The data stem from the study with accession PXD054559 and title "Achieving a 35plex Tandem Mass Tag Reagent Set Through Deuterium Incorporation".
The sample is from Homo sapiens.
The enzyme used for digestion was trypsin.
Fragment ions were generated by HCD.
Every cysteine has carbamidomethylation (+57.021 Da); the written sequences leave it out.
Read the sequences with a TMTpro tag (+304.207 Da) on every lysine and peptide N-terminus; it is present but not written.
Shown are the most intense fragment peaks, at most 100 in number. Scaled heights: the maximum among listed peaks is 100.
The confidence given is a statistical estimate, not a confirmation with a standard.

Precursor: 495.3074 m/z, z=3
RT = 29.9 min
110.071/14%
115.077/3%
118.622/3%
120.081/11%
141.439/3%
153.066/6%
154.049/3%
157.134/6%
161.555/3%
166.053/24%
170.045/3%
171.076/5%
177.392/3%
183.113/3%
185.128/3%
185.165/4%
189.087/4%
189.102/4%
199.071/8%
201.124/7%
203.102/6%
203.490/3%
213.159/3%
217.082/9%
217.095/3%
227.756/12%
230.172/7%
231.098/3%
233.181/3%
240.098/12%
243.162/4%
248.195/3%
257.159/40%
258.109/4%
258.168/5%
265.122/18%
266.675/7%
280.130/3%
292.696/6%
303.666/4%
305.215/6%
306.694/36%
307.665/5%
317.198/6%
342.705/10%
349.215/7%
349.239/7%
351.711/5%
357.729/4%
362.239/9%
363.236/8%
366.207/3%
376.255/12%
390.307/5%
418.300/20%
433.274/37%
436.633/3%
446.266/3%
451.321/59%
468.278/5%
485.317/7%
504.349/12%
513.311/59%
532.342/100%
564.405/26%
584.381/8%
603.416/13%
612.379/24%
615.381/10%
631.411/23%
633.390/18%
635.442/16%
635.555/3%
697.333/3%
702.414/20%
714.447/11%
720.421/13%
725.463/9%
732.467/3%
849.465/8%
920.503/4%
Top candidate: GAVTSEALK (prob. 90%)
Mods: only the fixed ones
Formula: C53[13C]14H116N12[15N]4O20
Precursor error: +6.8 ppm
Matched intensity: 37%
Bond coverage: 8 of 8
Protein: Large ribosomal subunit protein mL54 (MRPL54, Q6P161)
Location: 49-57
Observed mass: 1482.900 Da
Peak annotations:
305.215 tag ion
362.239 b(1)
433.274 b(2)
451.321 y(1)
504.349 a(3)
532.342 b(3)
564.405 y(2)
615.381 b(4)-H2O
633.390 b(4)
635.442 y(3)
702.414 b(5)-H2O
720.421 b(5)
849.465 b(6)
920.503 b(7)